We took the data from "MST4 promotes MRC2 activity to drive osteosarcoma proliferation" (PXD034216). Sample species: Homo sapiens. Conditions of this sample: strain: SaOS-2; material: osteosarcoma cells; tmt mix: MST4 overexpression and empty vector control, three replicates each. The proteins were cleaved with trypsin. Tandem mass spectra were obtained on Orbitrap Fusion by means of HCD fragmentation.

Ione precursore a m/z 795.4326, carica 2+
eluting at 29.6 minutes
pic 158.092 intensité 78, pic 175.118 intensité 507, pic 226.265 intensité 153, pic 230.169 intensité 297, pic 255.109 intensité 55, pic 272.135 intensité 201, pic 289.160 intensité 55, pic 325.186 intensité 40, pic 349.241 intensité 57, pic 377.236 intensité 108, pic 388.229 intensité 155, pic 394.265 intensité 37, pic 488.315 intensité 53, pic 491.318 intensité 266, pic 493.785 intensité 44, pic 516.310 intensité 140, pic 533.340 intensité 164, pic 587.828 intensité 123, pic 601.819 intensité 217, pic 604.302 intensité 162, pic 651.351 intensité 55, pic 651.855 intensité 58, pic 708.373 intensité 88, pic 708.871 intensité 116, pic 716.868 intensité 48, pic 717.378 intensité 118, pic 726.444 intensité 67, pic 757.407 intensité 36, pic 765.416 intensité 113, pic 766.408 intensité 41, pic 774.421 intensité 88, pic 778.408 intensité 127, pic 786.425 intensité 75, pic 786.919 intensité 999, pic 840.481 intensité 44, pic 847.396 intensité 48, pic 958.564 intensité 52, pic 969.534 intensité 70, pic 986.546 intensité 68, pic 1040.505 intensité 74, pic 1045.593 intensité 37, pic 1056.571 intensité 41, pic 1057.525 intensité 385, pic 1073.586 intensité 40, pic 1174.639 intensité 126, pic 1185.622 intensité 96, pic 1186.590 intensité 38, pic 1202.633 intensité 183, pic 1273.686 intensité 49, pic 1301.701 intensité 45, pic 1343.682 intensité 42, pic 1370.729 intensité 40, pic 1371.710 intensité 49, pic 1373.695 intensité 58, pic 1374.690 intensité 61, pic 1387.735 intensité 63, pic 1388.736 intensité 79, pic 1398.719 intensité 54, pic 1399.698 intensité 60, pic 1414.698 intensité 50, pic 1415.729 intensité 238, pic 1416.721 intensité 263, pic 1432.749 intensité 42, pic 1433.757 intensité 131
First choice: [+229.1629]-FRPLNESEVNR
ID confidence: 0.99
Modified residues: a TMT 6/10/11-plex tag on the N-terminus; Theoretical neutral mass: 1588.8524 Da; Intensity explained: 73%; From protein: Kinesin-1 heavy chain (KIF5B, P33176); Residues: 15-25; Organism: Homo sapiens; Observed mass: 1588.851 Da
Fragment matches: 158.092 [y1-NH3]; 175.118 [y1]; 230.169 [intact tag]; 272.135 [y2-NH3]; 289.160 [y2]; 325.186 [int. PLN]; 349.241 [a1]; 377.236 [b1]; 388.229 [y3]; 493.785 [b6^2]; 516.310 [b2-NH3]; 533.340 [b2]; 601.819 [b8^2]; 604.302 [y5]; 651.351 [b9^2]; 651.855 [b9^2+i]; 708.373 [b10^2]; 708.871 [b10^2+i]; 726.444 [b4-NH3]; 786.425 [precursor-H2O^2]; 786.919 [precursor-NH3^2]; 840.481 [b5-NH3]; 847.396 [y7]; 958.564 [a6]; 969.534 [b6-NH3]; 986.546 [b6]; 1040.505 [y9-NH3]; 1045.593 [a7]; 1056.571 [b7-NH3]; 1057.525 [y9]; 1073.586 [b7]; 1174.639 [a8]; 1185.622 [b8-NH3]; 1202.633 [b8]; 1301.701 [b9]; 1398.719 [b10-NH3]; 1415.729 [b10]; 1416.721 [b10+i]